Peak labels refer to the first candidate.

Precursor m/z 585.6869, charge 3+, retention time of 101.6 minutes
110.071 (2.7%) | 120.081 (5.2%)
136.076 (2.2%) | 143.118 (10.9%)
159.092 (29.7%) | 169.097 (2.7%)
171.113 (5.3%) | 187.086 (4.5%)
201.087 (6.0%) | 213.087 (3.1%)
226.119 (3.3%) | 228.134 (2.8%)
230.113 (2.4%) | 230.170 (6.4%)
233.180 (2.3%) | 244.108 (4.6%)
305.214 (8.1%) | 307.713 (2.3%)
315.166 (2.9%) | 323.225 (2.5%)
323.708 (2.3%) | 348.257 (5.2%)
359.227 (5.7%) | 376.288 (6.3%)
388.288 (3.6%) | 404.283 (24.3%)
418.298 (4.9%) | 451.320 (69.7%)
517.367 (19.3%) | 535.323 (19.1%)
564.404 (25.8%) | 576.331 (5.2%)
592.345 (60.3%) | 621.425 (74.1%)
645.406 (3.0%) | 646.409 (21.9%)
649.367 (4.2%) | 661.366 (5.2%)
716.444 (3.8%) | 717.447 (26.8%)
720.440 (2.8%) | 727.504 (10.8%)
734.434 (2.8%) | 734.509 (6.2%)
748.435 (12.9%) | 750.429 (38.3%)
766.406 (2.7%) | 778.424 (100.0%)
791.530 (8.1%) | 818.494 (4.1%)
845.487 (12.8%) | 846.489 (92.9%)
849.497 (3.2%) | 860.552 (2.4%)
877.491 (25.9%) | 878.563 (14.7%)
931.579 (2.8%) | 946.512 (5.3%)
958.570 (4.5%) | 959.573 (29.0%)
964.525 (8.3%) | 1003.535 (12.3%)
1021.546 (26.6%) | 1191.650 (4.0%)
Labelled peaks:
451.32	y1+
564.40	y2+
621.43	y3+
734.51	y4+
791.53	y5+
878.56	y6+
404.28	b1+
535.32	b2+
592.35	b3+
778.42	b4+
877.49	b5+
964.53	b6+
1021.55	b7+
1191.65	b9+
860.55	y6-H2O+
946.51	b6-H2O+
1003.54	b7-H2O+
376.29	a1+
750.43	a4+
849.50	a5+
143.12	GL-CO internal
171.11	GL internal
228.13	GLG internal
244.11	GW internal
315.17	SGLG internal
159.09	immonium W
305.21	intact tag
Top candidate: (tmtpro)-VMGWVSGLGLK(tmtpro) [almost certain]
Monoisotopic mass: 1754.0410 Da
Error: -1.2 ppm
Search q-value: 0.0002
Neutral mass: 1754.039 Da
Order not shown by the fragments: none

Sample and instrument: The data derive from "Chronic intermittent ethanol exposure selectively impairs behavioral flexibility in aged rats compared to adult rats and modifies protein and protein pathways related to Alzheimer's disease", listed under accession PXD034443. Sampled organism(s): Rattus norvegicus. Experimental condition: material: hippocampus; time: young adult (8 weeks old at start); tmt mix: ethanol gavage and water gavage rats; fraction: 6. Protease used: trypsin. The instrument was Q Exactive HF.